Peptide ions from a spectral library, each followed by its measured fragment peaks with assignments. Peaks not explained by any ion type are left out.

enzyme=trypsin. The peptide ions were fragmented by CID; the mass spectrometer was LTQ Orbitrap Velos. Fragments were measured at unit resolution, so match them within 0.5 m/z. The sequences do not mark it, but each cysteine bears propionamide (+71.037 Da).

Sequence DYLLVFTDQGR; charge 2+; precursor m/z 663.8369
MZ=251.06|INT=358 a2
MZ=279.07|INT=645 b2
MZ=360.31|INT=316 y3
MZ=392.14|INT=2356 b3
MZ=475.24|INT=1420 y4
MZ=477.30|INT=207 a4
MZ=487.41|INT=251 b4-H2O
MZ=505.27|INT=2742 b4
MZ=506.32|INT=107 b4+i
MZ=524.84|INT=499 y9(2+)
MZ=576.28|INT=2529 y5
MZ=586.40|INT=303 b5-H2O
MZ=604.38|INT=4868 b5
MZ=605.29|INT=276 b5+i
MZ=654.62|INT=1082 precursor-H2O(2+)
MZ=705.35|INT=756 y6-H2O
MZ=723.37|INT=10000 y6
MZ=724.39|INT=829 y6+i
MZ=751.39|INT=1792 b6
MZ=752.51|INT=364 b6+i
MZ=804.38|INT=416 y7-H2O
MZ=822.42|INT=5825 y7
MZ=823.50|INT=793 y7+i
MZ=834.41|INT=268 b7-H2O
MZ=852.44|INT=1221 b7
MZ=853.46|INT=259 b7+i
MZ=935.58|INT=2085 y8
MZ=936.52|INT=236 y8+i
MZ=967.55|INT=339 b8
MZ=1048.59|INT=453 y9
MZ=1095.46|INT=512 b9
ID confidence: 0.99

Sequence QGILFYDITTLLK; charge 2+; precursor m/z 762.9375
MZ=282.10|INT=236 b3-NH3
MZ=299.09|INT=737 b3
MZ=395.21|INT=574 b4-NH3
MZ=412.24|INT=208 b4
MZ=474.39|INT=292 y4
MZ=541.40|INT=224 b5-H2O
MZ=542.29|INT=906 b5-NH3
MZ=559.34|INT=243 b5
MZ=575.40|INT=511 y5
MZ=576.36|INT=105 y5+i
MZ=688.48|INT=620 y6
MZ=689.64|INT=133 y6+i
MZ=705.47|INT=309 b6-NH3
MZ=754.10|INT=10000 precursor-H2O(2+)
MZ=803.53|INT=1223 y7
MZ=804.49|INT=432 y7+i
MZ=820.35|INT=327 b7-NH3
MZ=966.57|INT=4697 y8
MZ=967.55|INT=1650 y8+i
MZ=1113.63|INT=3157 y9
MZ=1114.62|INT=1282 y9+i
MZ=1226.70|INT=2505 y10
MZ=1227.67|INT=1021 y10+i
MZ=1339.82|INT=206 y11
MZ=1361.74|INT=281 b12-NH3
MZ=1362.81|INT=138 b12-NH3+i
ID confidence: 0.99

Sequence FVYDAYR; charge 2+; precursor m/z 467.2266
MZ=219.10|INT=2739 a2
MZ=247.09|INT=2090 b2
MZ=409.24|INT=273 y3
MZ=410.26|INT=540 b3
MZ=458.05|INT=1085 precursor-H2O(2+)
MZ=524.28|INT=934 y4
MZ=525.29|INT=262 b4
MZ=687.34|INT=10000 y5
MZ=688.31|INT=1000 y5+i
MZ=786.41|INT=212 y6
ID confidence: 0.99

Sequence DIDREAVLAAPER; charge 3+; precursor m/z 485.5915
MZ=401.23|INT=4993 y3
MZ=402.32|INT=834 y3+i
MZ=543.32|INT=4912 y5
MZ=544.39|INT=1297 y5+i
MZ=641.27|INT=10000 b12(2+)
MZ=656.49|INT=1516 y6
MZ=755.46|INT=2331 y7
MZ=799.45|INT=2984 b7
MZ=800.53|INT=767 b7+i
ID confidence: 0.99